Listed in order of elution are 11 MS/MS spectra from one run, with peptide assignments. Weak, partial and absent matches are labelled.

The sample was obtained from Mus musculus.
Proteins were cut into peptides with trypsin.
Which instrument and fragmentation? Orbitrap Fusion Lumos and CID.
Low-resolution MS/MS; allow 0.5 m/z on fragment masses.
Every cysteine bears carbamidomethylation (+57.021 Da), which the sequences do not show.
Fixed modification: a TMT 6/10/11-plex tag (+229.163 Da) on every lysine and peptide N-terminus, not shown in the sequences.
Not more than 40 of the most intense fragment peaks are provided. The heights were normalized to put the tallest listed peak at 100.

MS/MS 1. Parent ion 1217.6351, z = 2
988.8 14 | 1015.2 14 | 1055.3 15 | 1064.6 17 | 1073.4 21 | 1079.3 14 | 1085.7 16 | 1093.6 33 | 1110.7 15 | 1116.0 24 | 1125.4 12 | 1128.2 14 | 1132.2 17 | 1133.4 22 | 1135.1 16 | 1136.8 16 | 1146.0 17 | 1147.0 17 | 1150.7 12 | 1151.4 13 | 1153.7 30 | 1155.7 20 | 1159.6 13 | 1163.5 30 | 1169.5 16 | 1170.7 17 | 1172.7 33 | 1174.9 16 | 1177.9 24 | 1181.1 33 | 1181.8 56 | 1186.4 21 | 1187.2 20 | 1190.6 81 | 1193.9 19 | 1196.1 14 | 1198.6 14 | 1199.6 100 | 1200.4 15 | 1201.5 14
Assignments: no assignments
Peptide matches: no reliable match

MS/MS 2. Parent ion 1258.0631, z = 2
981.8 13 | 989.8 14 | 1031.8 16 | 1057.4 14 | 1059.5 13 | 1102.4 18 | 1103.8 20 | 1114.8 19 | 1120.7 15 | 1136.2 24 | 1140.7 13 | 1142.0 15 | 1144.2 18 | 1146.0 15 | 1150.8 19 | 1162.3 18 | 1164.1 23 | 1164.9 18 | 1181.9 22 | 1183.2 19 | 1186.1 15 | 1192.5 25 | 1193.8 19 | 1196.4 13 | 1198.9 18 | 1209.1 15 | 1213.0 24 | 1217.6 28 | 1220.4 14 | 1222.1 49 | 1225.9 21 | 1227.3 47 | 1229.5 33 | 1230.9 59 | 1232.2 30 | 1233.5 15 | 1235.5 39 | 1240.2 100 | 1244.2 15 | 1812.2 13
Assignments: no assignments
Peptide matches: none found

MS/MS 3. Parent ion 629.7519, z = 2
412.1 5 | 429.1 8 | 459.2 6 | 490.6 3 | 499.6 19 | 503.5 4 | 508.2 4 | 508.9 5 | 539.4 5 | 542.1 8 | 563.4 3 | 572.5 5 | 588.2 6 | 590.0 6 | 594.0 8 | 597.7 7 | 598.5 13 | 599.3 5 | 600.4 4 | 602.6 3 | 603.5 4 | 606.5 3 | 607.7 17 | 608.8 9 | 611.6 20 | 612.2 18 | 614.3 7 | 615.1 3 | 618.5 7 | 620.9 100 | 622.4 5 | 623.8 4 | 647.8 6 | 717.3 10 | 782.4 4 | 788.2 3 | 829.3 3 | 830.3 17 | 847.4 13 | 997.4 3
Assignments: no assignments
Peptide matches: none found

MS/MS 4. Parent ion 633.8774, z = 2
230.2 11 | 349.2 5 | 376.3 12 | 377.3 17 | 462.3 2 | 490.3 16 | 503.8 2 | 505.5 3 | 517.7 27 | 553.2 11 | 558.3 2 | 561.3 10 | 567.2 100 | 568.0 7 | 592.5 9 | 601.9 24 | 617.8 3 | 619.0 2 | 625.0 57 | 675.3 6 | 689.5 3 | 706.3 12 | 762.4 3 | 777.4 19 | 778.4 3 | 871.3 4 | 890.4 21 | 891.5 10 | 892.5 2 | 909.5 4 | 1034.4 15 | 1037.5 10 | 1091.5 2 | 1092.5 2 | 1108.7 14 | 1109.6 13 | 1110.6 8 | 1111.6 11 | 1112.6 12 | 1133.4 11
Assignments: [(625.0, "precursor-H2O²⁺"), (890.4, "y6"), (777.4, "y5"), (377.3, "b1"), (490.3, "b2"), (376.3, "y1"), (706.3, "y4"), (561.3, "b3"), (891.5, "b6"), (592.5, "y3"), (675.3, "b4"), (349.2, "a1"), (505.5, "y2"), (778.4, "y5 iso1"), (762.4, "b5"), (462.3, "a2"), (892.5, "b6 iso1")]
Peptide matches:
1. FLANSEK (confidence 0.98)
Modified residues: only the fixed ones
Bonds covered: 6 of 6

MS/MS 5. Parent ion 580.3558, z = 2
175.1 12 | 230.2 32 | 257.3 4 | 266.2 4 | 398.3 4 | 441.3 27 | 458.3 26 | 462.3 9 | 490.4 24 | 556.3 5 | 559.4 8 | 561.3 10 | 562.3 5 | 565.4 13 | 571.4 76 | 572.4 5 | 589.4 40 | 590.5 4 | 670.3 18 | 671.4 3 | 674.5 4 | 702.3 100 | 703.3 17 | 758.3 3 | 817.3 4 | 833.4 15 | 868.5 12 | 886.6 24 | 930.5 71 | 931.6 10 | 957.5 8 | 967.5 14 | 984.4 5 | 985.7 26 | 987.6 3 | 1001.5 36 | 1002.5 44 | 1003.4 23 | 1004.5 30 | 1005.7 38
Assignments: [(702.3, "b4"), (589.4, "b3"), (441.3, "y4-NH3"), (458.3, "y4"), (985.7, "b7"), (490.4, "b2"), (886.6, "b6"), (670.3, "y6"), (703.3, "b4 iso1"), (833.4, "y7"), (967.5, "b7-H2O"), (868.5, "b6-H2O"), (175.1, "y1"), (561.3, "a3"), (462.3, "a2"), (957.5, "a7"), (590.5, "b3 iso1"), (674.5, "a4"), (257.3, "y2-NH3"), (671.4, "y6 iso1")]
Peptide matches:
1. PYVLPSVR (confidence 0.90)
Modified residues: only the fixed ones
Bonds covered: 6 of 7

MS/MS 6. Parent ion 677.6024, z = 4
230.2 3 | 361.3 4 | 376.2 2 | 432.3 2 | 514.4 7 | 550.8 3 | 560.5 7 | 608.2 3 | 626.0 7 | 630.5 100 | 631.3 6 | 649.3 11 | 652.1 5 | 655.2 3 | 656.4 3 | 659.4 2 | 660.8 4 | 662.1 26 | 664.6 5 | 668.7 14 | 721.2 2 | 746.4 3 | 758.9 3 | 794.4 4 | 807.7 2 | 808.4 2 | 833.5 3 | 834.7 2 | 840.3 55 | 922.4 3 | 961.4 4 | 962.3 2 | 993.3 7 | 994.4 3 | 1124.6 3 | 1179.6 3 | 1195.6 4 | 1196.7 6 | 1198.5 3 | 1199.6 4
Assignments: no assignments
Peptide matches: unknown

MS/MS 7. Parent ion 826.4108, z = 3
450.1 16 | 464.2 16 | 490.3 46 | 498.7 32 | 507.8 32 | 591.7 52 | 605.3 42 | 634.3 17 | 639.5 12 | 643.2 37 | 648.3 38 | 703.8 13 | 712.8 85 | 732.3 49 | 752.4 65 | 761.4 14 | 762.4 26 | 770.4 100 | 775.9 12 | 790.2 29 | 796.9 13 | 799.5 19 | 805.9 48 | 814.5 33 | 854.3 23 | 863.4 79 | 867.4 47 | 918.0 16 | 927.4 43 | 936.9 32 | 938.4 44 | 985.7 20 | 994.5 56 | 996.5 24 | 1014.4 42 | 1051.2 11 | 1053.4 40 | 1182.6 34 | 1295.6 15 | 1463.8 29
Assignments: no assignments
Peptide matches: unidentified

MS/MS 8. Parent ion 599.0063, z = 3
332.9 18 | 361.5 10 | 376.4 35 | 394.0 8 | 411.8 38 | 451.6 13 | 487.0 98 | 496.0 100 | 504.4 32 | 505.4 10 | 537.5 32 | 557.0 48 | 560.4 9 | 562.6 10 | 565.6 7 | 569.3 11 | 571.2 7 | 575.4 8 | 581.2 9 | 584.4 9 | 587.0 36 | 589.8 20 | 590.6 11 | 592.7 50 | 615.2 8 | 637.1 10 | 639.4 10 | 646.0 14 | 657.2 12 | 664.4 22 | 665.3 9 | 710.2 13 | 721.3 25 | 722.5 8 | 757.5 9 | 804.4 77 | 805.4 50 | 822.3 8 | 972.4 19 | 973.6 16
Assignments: [(496.0, "y7²⁺"), (487.0, "b7²⁺"), (804.4, "b5"), (592.7, "precursor-H2O³⁺"), (805.4, "b5 iso1"), (557.0, "b9-H2O²⁺"), (411.8, "y5²⁺"), (376.4, "y1"), (504.4, "y2"), (537.5, "b8²⁺"), (721.3, "y4"), (664.4, "y3"), (972.4, "b7 or y7-H2O"), (332.9, "y3²⁺"), (646.0, "b10²⁺"), (710.2, "b11²⁺"), (451.6, "b6²⁺"), (657.2, "b4"), (569.3, "y8²⁺"), (637.1, "b10-H2O²⁺"), (639.4, "b4-H2O"), (505.4, "y2 iso1"), (560.4, "y8-H2O²⁺"), (665.3, "y3 iso1"), (822.3, "y5"), (722.5, "y4 iso1"), (565.6, "b9²⁺")]
Peptide matches:
1. LNISFPATGCQK with an M+1 precursor (confidence 0.90)
Modified residues: only the fixed ones
Bonds covered: 8 of 11

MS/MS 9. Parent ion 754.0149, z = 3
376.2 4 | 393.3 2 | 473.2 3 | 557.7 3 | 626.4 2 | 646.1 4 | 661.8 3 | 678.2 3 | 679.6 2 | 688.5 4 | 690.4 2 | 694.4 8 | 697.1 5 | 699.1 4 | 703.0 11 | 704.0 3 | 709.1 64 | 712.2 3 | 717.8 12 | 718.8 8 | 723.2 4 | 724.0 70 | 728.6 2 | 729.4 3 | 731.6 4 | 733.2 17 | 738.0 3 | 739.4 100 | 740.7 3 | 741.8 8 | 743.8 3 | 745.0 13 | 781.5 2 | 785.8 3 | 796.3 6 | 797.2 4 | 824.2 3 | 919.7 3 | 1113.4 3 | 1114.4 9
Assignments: no assignments
Peptide matches: not identified

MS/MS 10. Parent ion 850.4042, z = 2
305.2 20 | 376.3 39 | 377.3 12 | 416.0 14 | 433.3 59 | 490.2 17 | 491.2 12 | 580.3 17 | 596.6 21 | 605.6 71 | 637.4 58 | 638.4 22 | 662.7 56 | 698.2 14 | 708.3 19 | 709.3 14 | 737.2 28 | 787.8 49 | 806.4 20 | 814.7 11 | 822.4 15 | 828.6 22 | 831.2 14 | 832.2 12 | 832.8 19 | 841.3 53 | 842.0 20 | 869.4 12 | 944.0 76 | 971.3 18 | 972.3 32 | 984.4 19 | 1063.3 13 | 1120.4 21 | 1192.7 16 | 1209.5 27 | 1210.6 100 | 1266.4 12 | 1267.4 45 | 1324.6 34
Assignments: no assignments
Peptide matches: unassigned

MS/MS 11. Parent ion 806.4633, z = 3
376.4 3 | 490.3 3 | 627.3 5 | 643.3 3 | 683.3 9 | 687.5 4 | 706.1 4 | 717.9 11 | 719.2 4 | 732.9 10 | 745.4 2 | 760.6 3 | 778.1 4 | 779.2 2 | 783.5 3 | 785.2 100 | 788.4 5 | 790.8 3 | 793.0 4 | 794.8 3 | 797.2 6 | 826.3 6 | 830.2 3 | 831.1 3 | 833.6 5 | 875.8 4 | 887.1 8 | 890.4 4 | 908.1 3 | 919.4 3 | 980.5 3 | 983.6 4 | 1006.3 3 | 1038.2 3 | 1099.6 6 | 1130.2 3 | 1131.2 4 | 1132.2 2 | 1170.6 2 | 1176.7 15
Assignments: [(717.9, "b8²⁺"), (833.6, "b5"), (983.6, "y6"), (793.0, "y9²⁺"), (831.1, "b10²⁺"), (908.1, "y11²⁺"), (1038.2, "y13²⁺"), (980.5, "b6"), (490.3, "b2"), (376.4, "y1")]
Peptide matches:
1. LFITEFPKPEFM(ox)SK (confidence 0.90)
Modified residues: oxidation on M12
Bonds covered: 8 of 13